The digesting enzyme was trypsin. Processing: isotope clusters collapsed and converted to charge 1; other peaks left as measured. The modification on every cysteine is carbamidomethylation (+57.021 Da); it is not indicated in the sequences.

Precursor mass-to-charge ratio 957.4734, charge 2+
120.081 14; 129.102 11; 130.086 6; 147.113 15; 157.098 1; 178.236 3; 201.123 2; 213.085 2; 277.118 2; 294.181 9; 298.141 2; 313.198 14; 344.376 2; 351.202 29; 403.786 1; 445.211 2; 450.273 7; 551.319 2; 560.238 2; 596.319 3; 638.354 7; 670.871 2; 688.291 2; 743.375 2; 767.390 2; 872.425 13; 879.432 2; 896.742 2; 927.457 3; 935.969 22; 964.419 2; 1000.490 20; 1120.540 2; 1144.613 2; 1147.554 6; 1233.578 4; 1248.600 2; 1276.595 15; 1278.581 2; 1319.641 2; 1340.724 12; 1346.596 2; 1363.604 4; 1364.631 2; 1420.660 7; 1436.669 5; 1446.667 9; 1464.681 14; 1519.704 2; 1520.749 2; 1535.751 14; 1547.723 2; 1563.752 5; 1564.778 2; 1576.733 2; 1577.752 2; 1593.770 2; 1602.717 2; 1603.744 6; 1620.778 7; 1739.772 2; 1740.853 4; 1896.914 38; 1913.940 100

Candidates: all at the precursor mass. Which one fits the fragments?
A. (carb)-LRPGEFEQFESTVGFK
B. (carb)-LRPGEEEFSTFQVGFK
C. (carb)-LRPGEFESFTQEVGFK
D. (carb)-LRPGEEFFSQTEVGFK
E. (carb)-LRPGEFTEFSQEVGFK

Answer: A
Counting the matched b and y ions gives 20 for A, 11 for B, 13 for C, 12 for D and 13 for E.

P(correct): 0.85
Peak assignments: y1 at 147.113, y2 at 294.181, y3 at 351.202, y4 at 450.273, y5 at 551.319, y6 at 638.354, y7 at 767.390, y15(2+) at 879.432, b1 at 157.098, b2 at 313.198, b5 at 596.319, b6 at 743.375, b7 at 872.425, b8 at 1000.490, b9 at 1147.554, b10 at 1276.595, b11 at 1363.604, b12 at 1464.681, b13 at 1563.752, b14 at 1620.778, y1-NH3 at 130.086, y15-NH3 at 1740.853, b11-NH3 at 1346.596, b12-H2O at 1446.667, b14-NH3 at 1603.744, a1 at 129.102, a10 at 1248.600, a13 at 1535.751, precursor at 1913.940, internal TV at 201.123, internal EF at 277.118, internal PGEFE at 560.238, internal PGEFEQ at 688.291, immonium F at 120.081